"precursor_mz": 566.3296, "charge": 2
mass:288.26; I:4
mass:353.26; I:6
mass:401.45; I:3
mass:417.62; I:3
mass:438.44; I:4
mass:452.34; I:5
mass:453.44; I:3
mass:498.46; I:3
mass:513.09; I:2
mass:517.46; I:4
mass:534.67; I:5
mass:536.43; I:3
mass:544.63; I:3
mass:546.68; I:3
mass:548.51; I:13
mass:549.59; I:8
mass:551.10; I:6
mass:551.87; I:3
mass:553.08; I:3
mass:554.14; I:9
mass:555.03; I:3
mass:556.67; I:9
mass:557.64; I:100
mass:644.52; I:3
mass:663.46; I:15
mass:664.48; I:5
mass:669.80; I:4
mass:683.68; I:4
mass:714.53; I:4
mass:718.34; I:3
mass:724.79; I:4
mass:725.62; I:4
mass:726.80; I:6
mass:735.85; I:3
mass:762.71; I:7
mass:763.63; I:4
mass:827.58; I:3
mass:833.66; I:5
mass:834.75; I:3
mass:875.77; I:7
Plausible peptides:
- QQIVDFILR (99%)
Modifications: none | Monoisotopic mass: 1130.6448 Da | Precursor error: -0.1 ppm
Explained peaks: precursor-H2O++ (557.64), y5 (663.46), y4 (548.51), y6 (762.71), y7 (875.77), b3-NH3 (353.26), y5 13C (664.48), b4-NH3 (452.34), y6 13C (763.63), y2 (288.26), b6-NH3 (714.53), b7-NH3 (827.58), y3 (401.45)

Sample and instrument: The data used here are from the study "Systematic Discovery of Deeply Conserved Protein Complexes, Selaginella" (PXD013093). Species of origin: Selaginella moellendorffii. The sample: run type: fraction series; material: green tissue; extract: native protein extract, size exclusion chromatography; fraction: SEC fraction 06. Digestion: trypsin. Instrument used: Orbitrap Fusion Lumos. Expect fragment mass errors of up to 0.5 m/z.